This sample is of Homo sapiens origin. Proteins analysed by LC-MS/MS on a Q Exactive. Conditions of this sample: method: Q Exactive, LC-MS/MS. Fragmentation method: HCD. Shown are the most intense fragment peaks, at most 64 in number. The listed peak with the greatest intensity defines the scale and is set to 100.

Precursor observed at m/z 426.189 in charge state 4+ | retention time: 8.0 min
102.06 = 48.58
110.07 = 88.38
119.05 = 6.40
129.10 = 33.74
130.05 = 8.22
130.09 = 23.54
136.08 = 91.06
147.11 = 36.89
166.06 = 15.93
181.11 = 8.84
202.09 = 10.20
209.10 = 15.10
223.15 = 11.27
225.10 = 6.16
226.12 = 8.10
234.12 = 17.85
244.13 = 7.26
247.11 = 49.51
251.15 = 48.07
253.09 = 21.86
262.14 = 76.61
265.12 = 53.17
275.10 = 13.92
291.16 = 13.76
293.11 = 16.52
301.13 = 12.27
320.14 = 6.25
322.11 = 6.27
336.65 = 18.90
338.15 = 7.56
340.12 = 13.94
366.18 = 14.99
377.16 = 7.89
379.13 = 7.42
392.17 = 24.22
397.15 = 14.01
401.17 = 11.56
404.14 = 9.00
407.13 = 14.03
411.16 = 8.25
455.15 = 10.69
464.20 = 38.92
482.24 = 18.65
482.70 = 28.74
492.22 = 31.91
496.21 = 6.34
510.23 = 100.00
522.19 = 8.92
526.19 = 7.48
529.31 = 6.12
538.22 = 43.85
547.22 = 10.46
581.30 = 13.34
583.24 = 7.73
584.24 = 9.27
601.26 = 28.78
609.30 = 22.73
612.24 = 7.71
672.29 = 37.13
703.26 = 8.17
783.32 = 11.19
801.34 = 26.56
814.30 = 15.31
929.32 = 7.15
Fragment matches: 147.11 (y1) | 262.14 (y2) | 377.16 (y3) | 464.20 (y4) | 601.26 (y5) | 301.13 (y5^2) | 672.29 (y6) | 336.65 (y6^2) | 801.34 (y7) | 401.17 (y7^2) | 482.70 (y8^2) | 547.22 (y9^2) | 251.15 (b2) | 366.18 (b3) | 510.23 (b5) | 609.30 (b6) | 129.10 (y1-18) | 130.09 (y1-17) | 244.13 (y2-18) | 583.24 (y5-18) | 783.32 (y7-18) | 392.17 (y7-18^2) | 538.22 (y9-18^2) | 492.22 (b5-18) | 223.15 (a2) | 482.24 (a5) | 581.30 (a6) | 181.11 (AH-28 internal) | 209.10 (AH internal) | 225.10 (HS internal) | 253.09 (HD internal) | 265.12 (EY-28 internal) | 275.10 (EY-18 internal) | 293.11 (EY internal) | 320.14 (EAH-18 internal) | 322.11 (HDS-18 internal) | 338.15 (EAH internal) | 340.12 (HDS internal) | 397.15 (HDSG internal) | 411.16 (AHSD internal) | 455.15 (HSDD internal) | 102.06 (immonium E) | 110.07 (immonium H) | 136.08 (immonium Y)
Putative peptide: LHDSGVEYEAHSDDK
Probability: 99%
PTMs: none
Elemental formula: C71H104N20O29
Theoretical neutral mass: 1700.7278 Da
Backbone bonds with an ion: 12 of 14
Source protein: Sodium-coupled neutral amino acid transporter 4 (SLC38A4, Q969I6)
Protein positions: 306-320
Protein's organism: Homo sapiens
Residues the ladder does not order: L1-H2, S4-G5